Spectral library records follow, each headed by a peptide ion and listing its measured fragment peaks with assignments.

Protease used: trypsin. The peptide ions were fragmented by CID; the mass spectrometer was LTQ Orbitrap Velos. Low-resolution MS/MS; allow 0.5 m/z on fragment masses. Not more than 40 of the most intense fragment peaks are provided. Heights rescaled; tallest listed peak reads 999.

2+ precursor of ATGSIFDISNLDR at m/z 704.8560
384.17 53
394.26 71
402.27 42 a5
403.21 51 y3
412.17 122 b5-H2O
430.17 55 b5
517.24 172 y4
541.17 86
546.87 49 y9²⁺
559.26 105 b6-H2O
577.26 46 b6
604.29 616 y5
605.30 109 y5 isotope
618.83 88 y11²⁺
660.43 42 y12-H2O²⁺
669.31 61 y12²⁺
672.66 48
674.06 92
686.57 200
687.40 189
692.34 114 b7
695.17 57
695.93 117 p-H2O²⁺
717.38 184 y6
718.34 56 y6 isotope
769.38 64
787.29 149 b8-H2O
788.49 41
805.32 130 b8
832.40 489 y7
833.40 107 y7 isotope
874.42 46 b9-H2O
892.46 46 b9
979.45 999 y8
980.42 328 y8 isotope
1025.47 51
1092.48 130 y9
1093.47 47 y9 isotope
1119.42 50 b11
1236.56 69 y11
Match probability: 0.99